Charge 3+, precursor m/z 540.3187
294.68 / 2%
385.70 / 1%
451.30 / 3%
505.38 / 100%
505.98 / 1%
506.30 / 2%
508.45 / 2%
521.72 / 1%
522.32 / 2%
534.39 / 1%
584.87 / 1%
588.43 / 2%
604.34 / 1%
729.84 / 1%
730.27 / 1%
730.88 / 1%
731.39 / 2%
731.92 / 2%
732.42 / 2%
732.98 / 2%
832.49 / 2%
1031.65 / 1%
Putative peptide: [TMTpro]-VAEIDQAHK[TMTpro]
Confidence: leaning, 80%
Explained peaks: 294.68 -> y2++ | 451.30 -> y1+ | 588.43 -> y2+ | 604.34 -> b3+ | 832.49 -> b5+

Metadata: Species of origin: Streptomyces formicae. Conditions of this sample: material: whole-cell biomass; medium: SFM agar; time: 5 days growth. Protein cleavage by trypsin. Precursors were fragmented using CID; instrument: Orbitrap Eclipse. Expect fragment mass errors of up to 0.5 m/z.